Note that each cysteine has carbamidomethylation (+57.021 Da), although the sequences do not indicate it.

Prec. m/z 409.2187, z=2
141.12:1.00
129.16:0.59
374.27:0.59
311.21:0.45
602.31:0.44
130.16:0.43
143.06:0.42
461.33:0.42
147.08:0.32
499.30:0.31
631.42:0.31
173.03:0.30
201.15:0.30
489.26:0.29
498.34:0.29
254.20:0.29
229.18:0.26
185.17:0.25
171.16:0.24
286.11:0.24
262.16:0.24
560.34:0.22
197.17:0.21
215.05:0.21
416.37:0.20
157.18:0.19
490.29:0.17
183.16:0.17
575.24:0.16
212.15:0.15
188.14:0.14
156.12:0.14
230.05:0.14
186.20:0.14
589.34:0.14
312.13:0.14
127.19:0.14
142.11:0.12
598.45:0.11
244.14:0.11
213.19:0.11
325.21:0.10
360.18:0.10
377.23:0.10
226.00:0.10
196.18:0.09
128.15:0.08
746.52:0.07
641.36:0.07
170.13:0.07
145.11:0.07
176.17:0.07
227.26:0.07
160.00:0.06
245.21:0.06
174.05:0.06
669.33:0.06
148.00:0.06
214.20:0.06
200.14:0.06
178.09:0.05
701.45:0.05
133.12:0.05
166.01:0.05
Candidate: VEVLDDK, 90%
PTMs: none; Chemical formula: C35H60N8O14; Calculated monoisotopic mass: 816.4229 Da; Precursor mass error: -0.1 ppm; Matched intensity: 17%; Cleavages seen: 4 of 6; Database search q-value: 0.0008; Protein match: Probable cytosol aminopeptidase (pepA, A0R069); Taxon: Mycolicibacterium smegmatis; Order not fixed by the main ion series: V1-E2, V3-L4
Peak annotations:
- y1-18, 129.16
- y1, 147.08
- a2, 201.15
- b2, 229.18
- y2, 262.16
- y5, 589.34
- y2-18, 244.14
- y3-17 or y6^2, 360.18
- y3, 377.23
- y6-17, 701.45

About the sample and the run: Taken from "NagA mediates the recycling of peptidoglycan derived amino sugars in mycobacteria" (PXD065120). Sample species: Mycolicibacterium smegmatis. Sample conditions: material: whole cells; medium: Middlebrook 7H9; time: mid-exponential phase (OD600 0.8); genotype: wild type. Digestion was done with trypsin. Which instrument? Orbitrap Fusion. Fragment tolerance: 0.5 m/z.